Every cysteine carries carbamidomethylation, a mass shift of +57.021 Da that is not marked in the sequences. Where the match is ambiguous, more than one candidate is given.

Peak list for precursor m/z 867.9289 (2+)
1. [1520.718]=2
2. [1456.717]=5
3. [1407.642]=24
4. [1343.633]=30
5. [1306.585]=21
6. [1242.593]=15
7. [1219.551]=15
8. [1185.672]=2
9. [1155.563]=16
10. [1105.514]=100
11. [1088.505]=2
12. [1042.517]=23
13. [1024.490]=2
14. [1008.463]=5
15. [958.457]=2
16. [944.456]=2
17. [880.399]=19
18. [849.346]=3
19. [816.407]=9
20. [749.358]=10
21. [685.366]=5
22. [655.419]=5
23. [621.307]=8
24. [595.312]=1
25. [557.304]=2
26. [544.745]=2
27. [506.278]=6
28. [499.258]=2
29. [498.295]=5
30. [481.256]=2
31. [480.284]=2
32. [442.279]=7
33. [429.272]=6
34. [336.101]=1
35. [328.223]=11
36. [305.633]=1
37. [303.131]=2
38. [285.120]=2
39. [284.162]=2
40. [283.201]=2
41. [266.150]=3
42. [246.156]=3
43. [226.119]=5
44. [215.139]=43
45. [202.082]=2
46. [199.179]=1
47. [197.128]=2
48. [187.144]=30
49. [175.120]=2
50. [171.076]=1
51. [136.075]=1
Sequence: TLITSNPQMQDLM(ox)AR, 0.99
Modified residues: oxidation on M13 | Theoretical neutral mass: 1733.8440 Da | Share of listed intensity explained: 88% | Cleavages seen: 12 of 14 | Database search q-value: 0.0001
Fragment matches: y1 175.120, y2 246.156, y4 506.278, y5 621.307, y6 749.358, y7 880.399, y8 1008.463, y9 1105.514, y10 1219.551, y11 1306.585, y12 1407.642, y13 1520.718, b2 215.139, b3 328.223, b4 429.272, y4-64 442.279, y5-64 557.304, y6-64 685.366, y7-64 816.407, y8-64 944.456, y9-17 1088.505, y9-17^2+ 544.745, y10-64 1155.563, y11-64 1242.593, y12-64 1343.633, y13-64 1456.717, b2-18 197.128, b5-18 498.295, a2 187.144, internal-SN 202.082, internal-PQ 226.119, internal-TSN-18 285.120, internal-TSN 303.131

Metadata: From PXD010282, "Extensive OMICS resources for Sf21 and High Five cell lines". The study's record names Spodoptera frugiperda and Trichoplusia ni. Conditions of this sample: strain: High Five; material: cells; extract: tryptic peptides, high pH reversed-phase prefractionated; method: MaxQuant Andromeda peak list, HCD FTMS. The enzyme used for digestion was trypsin. The peak lists were processed by MaxQuant, which moves fragments of known charge to their 1+ m/z.